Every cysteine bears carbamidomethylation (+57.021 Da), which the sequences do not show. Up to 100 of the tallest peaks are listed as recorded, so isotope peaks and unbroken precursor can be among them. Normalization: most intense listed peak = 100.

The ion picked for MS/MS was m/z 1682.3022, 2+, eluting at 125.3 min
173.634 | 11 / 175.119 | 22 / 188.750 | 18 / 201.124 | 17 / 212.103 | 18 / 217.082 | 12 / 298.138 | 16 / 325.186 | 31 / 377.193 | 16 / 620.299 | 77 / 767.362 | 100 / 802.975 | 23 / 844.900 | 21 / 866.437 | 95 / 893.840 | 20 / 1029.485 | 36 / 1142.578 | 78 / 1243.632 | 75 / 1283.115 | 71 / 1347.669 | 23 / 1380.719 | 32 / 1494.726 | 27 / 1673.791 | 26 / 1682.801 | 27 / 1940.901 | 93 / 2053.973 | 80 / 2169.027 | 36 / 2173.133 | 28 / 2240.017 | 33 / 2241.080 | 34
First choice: VLQEGDSAPNIADLSTEENHTLYVFGWMAR - fairly high, 90%
Mods: none | Precursor error: +0.6 ppm | Explained intensity: 72% | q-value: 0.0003 | Protein: Protein LEG1 homolog (LOC106607754, A0A1S3S853) | Residues: 274-303 | Organism: Salmo salar | Neutral mass: 3362.590 Da
Peak identities: y1 at 175.119, y3 at 377.193, y5 at 620.299, y6 at 767.362, y7 at 866.437, y8 at 1029.485, y9 at 1142.578, y10 at 1243.632, y12 at 1494.726, y16 at 1940.901, y17 at 2053.973, y18 at 2169.027, y19 at 2240.017, p-17^2 at 1673.791, int. LS at 201.124, int. PN at 212.103, int. PNI at 325.186

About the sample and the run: Organism(s): Salmo salar. Recorded for this sample: material: blood plasma. The protein sample was treated with trypsin for digestion. Spectra were acquired on Q Exactive.